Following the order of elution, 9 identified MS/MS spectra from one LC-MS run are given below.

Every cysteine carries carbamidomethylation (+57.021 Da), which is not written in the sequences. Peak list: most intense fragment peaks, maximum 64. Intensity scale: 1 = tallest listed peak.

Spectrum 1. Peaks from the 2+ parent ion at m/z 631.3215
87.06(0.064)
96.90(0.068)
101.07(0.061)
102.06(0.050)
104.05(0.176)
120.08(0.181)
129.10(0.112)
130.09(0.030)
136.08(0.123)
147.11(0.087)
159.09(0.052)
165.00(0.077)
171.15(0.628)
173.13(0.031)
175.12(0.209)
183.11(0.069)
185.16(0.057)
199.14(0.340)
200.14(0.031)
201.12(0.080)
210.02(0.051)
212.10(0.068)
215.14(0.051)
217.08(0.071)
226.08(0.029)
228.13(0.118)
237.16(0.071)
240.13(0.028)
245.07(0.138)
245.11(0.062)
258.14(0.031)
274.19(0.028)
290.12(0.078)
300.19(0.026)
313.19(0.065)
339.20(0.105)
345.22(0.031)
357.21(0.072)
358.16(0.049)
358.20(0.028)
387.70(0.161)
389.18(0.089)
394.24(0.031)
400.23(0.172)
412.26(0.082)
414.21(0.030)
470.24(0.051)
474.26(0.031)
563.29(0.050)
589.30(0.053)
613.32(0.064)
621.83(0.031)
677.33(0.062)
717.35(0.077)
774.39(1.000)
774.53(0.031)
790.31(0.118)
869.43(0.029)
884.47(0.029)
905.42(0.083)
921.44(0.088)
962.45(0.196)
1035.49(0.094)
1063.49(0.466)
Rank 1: VVTGMPNYPQR
Assignment confidence: 99%
Lower-ranked matches: none
PTMs: none
Formula: C55H88N16O16S
Calculated mass: 1260.6285 Da
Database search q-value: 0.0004
Annotation:
774.39	y6
171.15	a2
1063.49	y9
199.14	b2
175.12	y1
962.45	y8
104.05	M immonium
400.23	y3
387.70	y6++
136.08	Y immonium
339.20	b4-H2O
389.18	internal-YPQ
905.42	y7
201.12	internal-VT
290.12	internal-TGM
357.21	b4
183.11	internal-VT-H2O
212.10	internal-PN
87.06	N immonium
677.33	y5
101.07	Q immonium
470.24	b5-H2O
563.29	y4
258.14	internal-VTG
173.13	internal-VT-CO
240.13	internal-VTG-H2O
300.19	b3

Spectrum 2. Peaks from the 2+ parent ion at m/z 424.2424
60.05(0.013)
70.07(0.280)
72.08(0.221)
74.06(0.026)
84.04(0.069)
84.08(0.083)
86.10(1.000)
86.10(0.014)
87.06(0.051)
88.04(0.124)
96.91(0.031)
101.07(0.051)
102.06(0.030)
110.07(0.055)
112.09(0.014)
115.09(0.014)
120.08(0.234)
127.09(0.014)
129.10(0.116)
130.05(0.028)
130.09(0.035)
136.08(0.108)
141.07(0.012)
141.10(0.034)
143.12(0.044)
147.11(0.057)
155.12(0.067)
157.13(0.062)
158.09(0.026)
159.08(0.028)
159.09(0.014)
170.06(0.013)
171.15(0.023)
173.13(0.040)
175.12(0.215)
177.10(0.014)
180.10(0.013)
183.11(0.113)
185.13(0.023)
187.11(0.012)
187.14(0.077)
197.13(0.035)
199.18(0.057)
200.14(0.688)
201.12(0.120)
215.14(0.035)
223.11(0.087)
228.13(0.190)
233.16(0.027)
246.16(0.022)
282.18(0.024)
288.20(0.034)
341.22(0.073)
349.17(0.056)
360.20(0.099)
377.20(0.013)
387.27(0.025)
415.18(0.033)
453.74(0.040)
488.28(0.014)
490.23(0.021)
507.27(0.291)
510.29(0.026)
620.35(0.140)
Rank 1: NLIFGQR
Assignment confidence: 85%
Lower-ranked matches: none
PTMs: none
Formula: C38H62N12O10
Calculated mass: 846.4712 Da
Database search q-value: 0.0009
Annotation:
86.10	L/I immonium
200.14	a2
507.27	y4
120.08	F immonium
175.12	y1
228.13	b2
620.35	y5
360.20	y3
341.22	b3
84.04	Q-NH3 immonium
87.06	a1
101.07	Q immonium
158.09	y1-NH3
112.09	R-NH3 immonium
488.28	b4

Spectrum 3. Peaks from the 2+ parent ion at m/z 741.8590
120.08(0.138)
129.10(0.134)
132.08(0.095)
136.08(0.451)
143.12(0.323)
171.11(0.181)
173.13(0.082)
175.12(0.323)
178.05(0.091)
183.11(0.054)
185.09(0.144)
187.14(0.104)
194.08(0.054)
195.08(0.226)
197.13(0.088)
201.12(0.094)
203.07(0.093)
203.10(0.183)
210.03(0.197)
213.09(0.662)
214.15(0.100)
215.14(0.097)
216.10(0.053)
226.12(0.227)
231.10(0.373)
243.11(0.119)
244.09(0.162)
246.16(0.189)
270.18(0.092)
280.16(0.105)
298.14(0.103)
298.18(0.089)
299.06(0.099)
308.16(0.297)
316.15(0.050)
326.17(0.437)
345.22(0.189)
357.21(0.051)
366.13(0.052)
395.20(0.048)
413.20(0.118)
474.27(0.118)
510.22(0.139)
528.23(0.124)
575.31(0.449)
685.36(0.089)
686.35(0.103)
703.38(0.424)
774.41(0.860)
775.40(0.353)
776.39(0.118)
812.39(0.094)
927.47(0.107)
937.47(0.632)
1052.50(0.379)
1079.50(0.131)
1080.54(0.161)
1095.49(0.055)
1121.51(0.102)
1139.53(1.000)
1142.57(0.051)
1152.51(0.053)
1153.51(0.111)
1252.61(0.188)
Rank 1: ETISDYAQTEVAR
Assignment confidence: 99%
Lower-ranked matches: none
PTMs: none
Formula: C62H99N17O25
Calculated mass: 1481.6998 Da
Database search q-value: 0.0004
Annotation:
1139.53	y10
774.41	y7
213.09	b2-H2O
937.47	y8
136.08	Y immonium
575.31	y5
326.17	b3-H2O
703.38	y6
1052.50	y9
231.10	b2
143.12	internal-VA-CO
175.12	y1
246.16	y2
345.22	y3
1252.61	y11
203.10	a2
171.11	internal-VA
528.23	b5-H2O
474.27	y4
413.20	b4-H2O
187.14	internal-TI-CO
298.14	internal-ISD-H2O
686.35	y6-NH3
1121.51	y10-H2O
215.14	internal-TI
201.12	internal-IS
203.07	internal-SD
685.36	y6-H2O
197.13	internal-TI-H2O
173.13	internal-IS-CO
183.11	internal-IS-H2O
366.13	internal-SDY
316.15	internal-ISD

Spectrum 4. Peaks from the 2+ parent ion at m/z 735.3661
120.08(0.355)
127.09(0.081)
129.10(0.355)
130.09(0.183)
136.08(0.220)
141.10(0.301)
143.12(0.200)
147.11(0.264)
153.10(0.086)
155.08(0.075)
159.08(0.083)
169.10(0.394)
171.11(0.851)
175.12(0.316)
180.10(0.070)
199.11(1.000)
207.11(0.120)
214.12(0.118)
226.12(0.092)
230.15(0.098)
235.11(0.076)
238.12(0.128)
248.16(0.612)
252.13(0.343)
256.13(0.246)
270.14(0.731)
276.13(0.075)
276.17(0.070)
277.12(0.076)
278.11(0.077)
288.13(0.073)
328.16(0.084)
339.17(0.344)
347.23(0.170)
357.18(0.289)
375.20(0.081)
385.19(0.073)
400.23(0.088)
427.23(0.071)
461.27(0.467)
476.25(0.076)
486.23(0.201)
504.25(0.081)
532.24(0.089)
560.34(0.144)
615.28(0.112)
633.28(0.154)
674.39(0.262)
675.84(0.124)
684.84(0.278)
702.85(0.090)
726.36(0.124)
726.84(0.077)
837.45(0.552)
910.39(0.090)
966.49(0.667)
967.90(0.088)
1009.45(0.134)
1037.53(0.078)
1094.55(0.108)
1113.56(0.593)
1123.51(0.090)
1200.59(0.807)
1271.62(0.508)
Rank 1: TPASFEYNVNVTK
Assignment confidence: 99%
Lower-ranked matches: none
PTMs: none
Formula: C66H100N16O22
Calculated mass: 1468.7198 Da
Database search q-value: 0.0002
Annotation:
199.11	b2
171.11	a2
1200.59	y10
270.14	b3
966.49	y8
248.16	y2
1113.56	y9
837.45	y7
1271.62	y11
461.27	y4
169.10	internal-PA
129.10	y1-H2O
120.08	F immonium
339.17	b4-H2O
252.13	b3-H2O
141.10	internal-PA-CO
357.18	b4
684.84	y12++
147.11	y1
674.39	y6
256.13	internal-PAS
136.08	Y immonium
486.23	b5-H2O
130.09	y1-NH3
347.23	y3
633.28	b6
560.34	y5
238.12	internal-PAS-H2O
726.36	precursor-H2O++
675.84	y12-H2O++
207.11	internal-SF-CO
214.12	internal-NV
615.28	b6-H2O
230.15	y2-H2O
1123.51	b10
910.39	b8
532.24	internal-PASFE
328.16	internal-NVN
159.08	internal-AS
504.25	b5
278.11	internal-YN
476.25	a5
235.11	internal-SF
277.12	internal-FE
427.23	internal-NVNV

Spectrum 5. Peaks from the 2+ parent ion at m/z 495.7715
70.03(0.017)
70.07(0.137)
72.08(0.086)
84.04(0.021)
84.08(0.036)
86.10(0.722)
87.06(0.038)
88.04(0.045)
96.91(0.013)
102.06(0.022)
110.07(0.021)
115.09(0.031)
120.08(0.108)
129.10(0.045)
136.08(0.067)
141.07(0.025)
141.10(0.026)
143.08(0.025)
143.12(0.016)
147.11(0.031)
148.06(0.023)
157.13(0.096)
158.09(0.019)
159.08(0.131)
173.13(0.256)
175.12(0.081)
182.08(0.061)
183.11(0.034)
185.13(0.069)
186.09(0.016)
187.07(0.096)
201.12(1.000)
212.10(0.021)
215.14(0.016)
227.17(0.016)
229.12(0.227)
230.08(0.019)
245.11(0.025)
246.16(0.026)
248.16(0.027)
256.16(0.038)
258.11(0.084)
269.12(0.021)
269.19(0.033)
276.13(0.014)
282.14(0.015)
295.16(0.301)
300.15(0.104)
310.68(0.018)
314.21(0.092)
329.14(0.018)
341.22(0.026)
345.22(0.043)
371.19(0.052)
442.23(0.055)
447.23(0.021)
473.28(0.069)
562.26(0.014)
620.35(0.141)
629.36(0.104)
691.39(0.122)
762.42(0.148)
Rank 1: DLAAFQVAR
Assignment confidence: 99%
Lower-ranked matches: none
PTMs: none
Formula: C44H71N13O13
Calculated mass: 989.5294 Da
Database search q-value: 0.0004
Annotation:
201.12	a2
86.10	L/I immonium
229.12	b2
762.42	y7
620.35	y5
691.39	y6
120.08	F immonium
300.15	b3
157.13	internal-LA-CO
72.08	V immonium
175.12	y1
185.13	internal-LA
473.28	y4
371.19	b4
88.04	a1
345.22	y3
256.16	internal-LAA
115.09	internal-AA-CO
246.16	y2
143.08	internal-AA
84.04	Q-NH3 immonium
158.09	y1-NH3
310.68	y5++
282.14	b3-H2O
276.13	internal-FQ

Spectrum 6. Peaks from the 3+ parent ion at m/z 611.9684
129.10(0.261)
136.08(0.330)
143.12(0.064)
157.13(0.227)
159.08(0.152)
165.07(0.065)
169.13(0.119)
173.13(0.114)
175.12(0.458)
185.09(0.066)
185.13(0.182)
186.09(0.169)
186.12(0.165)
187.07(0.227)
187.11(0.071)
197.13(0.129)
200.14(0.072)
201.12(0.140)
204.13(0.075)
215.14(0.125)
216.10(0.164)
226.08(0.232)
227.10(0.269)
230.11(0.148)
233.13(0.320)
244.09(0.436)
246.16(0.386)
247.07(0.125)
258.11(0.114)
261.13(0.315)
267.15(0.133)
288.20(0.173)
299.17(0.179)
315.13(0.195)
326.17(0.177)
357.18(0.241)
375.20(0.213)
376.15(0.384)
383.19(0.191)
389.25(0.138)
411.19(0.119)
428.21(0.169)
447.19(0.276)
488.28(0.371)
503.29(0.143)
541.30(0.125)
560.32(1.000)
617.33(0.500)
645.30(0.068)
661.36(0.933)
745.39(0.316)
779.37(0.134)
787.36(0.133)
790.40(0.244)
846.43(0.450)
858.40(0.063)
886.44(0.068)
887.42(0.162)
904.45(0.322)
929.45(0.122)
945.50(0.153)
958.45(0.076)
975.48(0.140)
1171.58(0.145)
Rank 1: GAFGGSVSPEVTQEIEAR
Assignment confidence: 99%
Lower-ranked matches: none
PTMs: none
Formula: C78H124N22O29
Calculated mass: 1832.8905 Da
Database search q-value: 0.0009
Annotation:
617.33	y5
175.12	y1
846.43	y7
246.16	y2
488.28	y4
745.39	y6
375.20	y3
326.17	internal-PEV
945.50	y8
645.30	b8-H2O
Likely interfering peptide: LANELMDAANETGNTIR [z=3] - b2 185.13, y2 288.20, b3 299.17, y3 389.25, b4 428.21, y4 503.29, b5 541.30, y5 560.32, y6 661.36, b7 787.36, y7 790.40, b8 858.40, y8 904.45, y9 975.48

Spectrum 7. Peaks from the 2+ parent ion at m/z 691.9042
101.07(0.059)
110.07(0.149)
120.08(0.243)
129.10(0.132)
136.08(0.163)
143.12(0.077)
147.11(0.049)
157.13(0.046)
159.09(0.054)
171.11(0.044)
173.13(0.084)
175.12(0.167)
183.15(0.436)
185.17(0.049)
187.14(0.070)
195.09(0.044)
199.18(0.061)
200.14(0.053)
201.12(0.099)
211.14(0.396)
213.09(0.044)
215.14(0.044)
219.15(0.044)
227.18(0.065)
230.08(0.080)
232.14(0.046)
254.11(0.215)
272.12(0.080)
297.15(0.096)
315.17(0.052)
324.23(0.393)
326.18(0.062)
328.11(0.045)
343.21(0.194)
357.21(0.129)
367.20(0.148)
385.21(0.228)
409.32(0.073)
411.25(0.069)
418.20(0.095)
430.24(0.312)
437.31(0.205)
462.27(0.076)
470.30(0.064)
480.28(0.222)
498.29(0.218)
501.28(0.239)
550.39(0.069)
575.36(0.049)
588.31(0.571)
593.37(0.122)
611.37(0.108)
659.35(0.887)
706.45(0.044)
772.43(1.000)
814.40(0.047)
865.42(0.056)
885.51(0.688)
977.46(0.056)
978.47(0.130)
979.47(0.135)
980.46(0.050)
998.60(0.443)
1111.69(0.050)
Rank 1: SSPILILASASPAR
Assignment confidence: 99%
Lower-ranked matches: none
PTMs: none
Formula: C61H107N17O19
Calculated mass: 1381.7929 Da
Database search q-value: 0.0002
Annotation:
772.43	y8
659.35	y7
885.51	y9
588.31	y6
998.60	y10
183.15	internal-PI-CO
211.14	internal-PI
324.23	internal-PIL
430.24	y4
501.28	y5
385.21	b4
480.28	b5-H2O
498.29	b5
254.11	b3-H2O
437.31	internal-PILI
343.21	y3
175.12	y1
367.20	b4-H2O
357.21	a4
593.37	b6-H2O
611.37	b6
272.12	b3
550.39	internal-PILIL
227.18	internal-IL
470.30	a5
326.18	y3-NH3
199.18	internal-IL-CO
706.45	b7-H2O

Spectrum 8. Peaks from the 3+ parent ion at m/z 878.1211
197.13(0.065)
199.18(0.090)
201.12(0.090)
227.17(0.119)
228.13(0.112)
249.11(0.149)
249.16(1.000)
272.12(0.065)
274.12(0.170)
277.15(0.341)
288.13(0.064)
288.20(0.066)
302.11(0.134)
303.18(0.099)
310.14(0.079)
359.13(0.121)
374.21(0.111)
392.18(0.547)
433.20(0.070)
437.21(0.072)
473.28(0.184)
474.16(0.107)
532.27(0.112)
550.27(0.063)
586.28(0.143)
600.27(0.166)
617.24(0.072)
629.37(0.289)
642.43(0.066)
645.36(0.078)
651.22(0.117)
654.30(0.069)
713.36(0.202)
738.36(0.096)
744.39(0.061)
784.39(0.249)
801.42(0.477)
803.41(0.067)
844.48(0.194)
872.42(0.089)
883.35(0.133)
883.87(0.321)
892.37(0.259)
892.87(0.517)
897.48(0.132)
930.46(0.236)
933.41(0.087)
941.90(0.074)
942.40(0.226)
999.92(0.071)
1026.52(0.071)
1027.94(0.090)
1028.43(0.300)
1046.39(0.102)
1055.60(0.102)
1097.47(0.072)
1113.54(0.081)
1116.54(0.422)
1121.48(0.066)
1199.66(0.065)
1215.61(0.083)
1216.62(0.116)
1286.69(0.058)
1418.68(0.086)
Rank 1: GLVDFITSSPVVAMVWEGDGVVAGAR
Assignment confidence: 90%
Lower-ranked matches: none
PTMs: none
Formula: C118H186N30O36S
Calculated mass: 2631.3367 Da
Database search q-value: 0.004
Annotation:
801.42	y9
1116.54	y11
629.37	y7
784.39	y9-NH3
930.46	y10
473.28	y5
1216.62	y12 M+1
532.27	b5
228.13	internal-VAG
374.21	y4
303.18	y3
1215.61	y12
645.36	b6
272.12	internal-SSP
550.27	y11-NH3++
744.39	y8
1286.69	b13

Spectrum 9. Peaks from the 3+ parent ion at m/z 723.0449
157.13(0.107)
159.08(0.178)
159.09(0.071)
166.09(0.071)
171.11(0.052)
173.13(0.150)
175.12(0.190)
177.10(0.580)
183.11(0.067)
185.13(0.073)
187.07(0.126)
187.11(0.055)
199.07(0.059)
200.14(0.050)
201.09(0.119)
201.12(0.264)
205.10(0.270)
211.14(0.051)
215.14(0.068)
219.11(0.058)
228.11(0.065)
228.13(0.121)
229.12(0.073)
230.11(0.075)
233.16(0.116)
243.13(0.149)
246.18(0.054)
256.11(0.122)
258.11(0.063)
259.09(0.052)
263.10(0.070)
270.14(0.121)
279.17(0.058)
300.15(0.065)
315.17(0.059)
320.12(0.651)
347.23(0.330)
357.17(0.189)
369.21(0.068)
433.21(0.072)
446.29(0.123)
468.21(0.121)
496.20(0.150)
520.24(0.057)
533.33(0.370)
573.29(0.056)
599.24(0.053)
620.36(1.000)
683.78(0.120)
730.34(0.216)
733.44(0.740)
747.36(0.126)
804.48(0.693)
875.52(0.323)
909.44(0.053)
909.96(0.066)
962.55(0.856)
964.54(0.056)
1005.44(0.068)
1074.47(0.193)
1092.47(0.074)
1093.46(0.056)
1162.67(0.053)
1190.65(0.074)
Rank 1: GFDLSNLEESISAAISSVTVK
Assignment confidence: 99%
Lower-ranked matches: none
PTMs: none
Formula: C94H155N23O35
Calculated mass: 2166.1056 Da
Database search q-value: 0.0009
Annotation:
620.36	y6
962.55	y10
733.44	y7
804.48	y8
320.12	b3
177.10	a2
533.33	y5
347.23	y3
875.52	y9
205.10	b2
201.12	internal-LS
730.34	b7-NH3
1074.47	b10-H2O
357.17	internal-NLE
159.08	internal-SA
173.13	internal-LS-CO
243.13	internal-LE
747.36	b7
446.29	y4
228.13	internal-NL
157.13	internal-AI-CO
230.11	internal-SAA
1092.47	b10
185.13	internal-AI
229.12	internal-DL
433.21	b4
263.10	internal-FD
215.14	y4-NH3++
1005.44	b9
183.11	internal-LS-H2O
315.17	internal-LSN
520.24	b5
187.11	internal-SV
246.18	y2
1162.67	y12
259.09	internal-EE
200.14	internal-NL-CO

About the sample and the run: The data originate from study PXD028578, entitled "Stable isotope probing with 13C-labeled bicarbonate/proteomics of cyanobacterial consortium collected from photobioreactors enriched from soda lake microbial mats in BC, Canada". Source organism: Phormidium sp. OSCR. Sample details: material: cell pellet; treatment: 13C-bicarbonate (2% 13C); setting: stirred photobioreactor, 16:8 h light:dark. Cleavage enzyme: trypsin. Acquired on Q Exactive with HCD.